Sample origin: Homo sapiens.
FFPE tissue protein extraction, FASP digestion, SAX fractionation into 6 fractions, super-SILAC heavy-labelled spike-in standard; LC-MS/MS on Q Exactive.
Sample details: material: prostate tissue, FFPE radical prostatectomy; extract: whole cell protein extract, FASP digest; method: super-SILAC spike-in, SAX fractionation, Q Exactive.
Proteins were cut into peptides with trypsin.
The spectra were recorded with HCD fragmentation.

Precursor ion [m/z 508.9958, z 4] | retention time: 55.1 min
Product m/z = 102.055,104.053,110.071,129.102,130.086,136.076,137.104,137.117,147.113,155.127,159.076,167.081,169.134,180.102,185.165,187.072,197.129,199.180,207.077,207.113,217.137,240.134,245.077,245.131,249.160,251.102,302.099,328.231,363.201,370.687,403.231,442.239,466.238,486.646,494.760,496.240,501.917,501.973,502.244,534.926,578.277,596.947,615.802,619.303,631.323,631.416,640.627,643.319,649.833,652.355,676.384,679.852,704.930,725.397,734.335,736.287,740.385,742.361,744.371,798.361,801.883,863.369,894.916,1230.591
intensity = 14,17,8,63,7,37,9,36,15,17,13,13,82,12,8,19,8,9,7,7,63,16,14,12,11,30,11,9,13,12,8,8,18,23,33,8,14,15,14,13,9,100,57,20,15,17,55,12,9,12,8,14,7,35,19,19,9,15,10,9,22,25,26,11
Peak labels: 102.055 = imm. E, 104.053 = imm. M, 129.102 = y1-H2O, 130.086 = y1-NH3, 147.113 = y1, 217.137 = a2, 240.134 = int. PAA, 245.131 = b2, 302.099 = int. GED, 403.231 = y5, 496.240 = y10++, 534.926 = y16+++, 596.947 = y18+++, 615.802 = y13++, 619.303 = y7, 640.627 = y19+++, 679.852 = y14++, 734.335 = y8, 744.371 = y15++, 801.883 = y16++, 863.369 = y9, 894.916 = y18++, 1230.591 = y13
Possible peptides:
1. LMGEDEKPAAKEN(+0.98)SEGAGAK 99%
Molecular formula: C83H137N23O34S | Monoisotopic mass: 2031.9419 Da | Mass error: +6.0 ppm | Bond coverage: 12 of 19 | From protein: Prefoldin subunit 2 (PFDN2, Q9UHV9)